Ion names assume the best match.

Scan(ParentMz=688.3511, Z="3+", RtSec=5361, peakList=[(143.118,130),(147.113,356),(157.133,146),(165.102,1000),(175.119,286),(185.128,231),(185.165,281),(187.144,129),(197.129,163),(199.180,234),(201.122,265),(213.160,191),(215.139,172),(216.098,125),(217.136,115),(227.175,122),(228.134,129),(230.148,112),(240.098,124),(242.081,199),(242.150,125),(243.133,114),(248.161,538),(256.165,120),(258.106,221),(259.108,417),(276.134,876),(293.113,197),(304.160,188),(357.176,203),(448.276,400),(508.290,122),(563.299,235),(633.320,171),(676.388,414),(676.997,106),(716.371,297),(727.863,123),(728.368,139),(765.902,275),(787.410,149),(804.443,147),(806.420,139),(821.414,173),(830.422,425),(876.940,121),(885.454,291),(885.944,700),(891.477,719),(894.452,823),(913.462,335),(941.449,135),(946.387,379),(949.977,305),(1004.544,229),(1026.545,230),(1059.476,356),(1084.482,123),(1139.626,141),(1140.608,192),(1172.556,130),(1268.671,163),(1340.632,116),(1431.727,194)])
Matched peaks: 147.113 y1 +K, 248.161 y2 +T, 448.276 y4 +SI, 563.299 y5 +D, 676.388 y6 +L, 804.443 y7 +Q, 891.477 y8 +S, 1268.671 y11 +E[+21.9819]LL, 1431.727 y12 +Y, 716.371 y12++, 765.902 y13++ +V, 830.422 y14++ +E, 894.452 y15++ +Q, 276.134 b2 +FQ, 946.387 b7, 1059.476 b8 +L, 1172.556 b9 +L, 230.148 y2-H2O, 787.410 y7-NH3, 821.414 y14-H2O++, 885.454 y15-H2O++, 885.944 y15-NH3++, 949.977 y16-NH3++, 259.108 b2-NH3, 187.144 IT-CO internal, 197.129 IT-H2O internal, 199.180 LL-CO internal, 201.122 LS internal, 215.139 IT internal, 216.098 SQ internal, 227.175 LL internal, 240.098 QE-H2O internal, 242.150 QL internal, 258.106 QE internal, 357.176 QEV internal
Match: FQQEVYELLSQLDSITK, carrying a sodium ion in place of a proton (+21.982 Da) at an undetermined site 90%
From protein: Paramyosin (100114679, A0A7M7H8N9) | Protein's organism: Nasonia vitripennis | Measured neutral mass: 2062.031 Da

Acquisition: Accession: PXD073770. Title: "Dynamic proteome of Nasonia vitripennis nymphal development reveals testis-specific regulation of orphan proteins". The sample was obtained from Nasonia vitripennis. The peptides result from digestion with trypsin. Instrument = Q Exactive HF.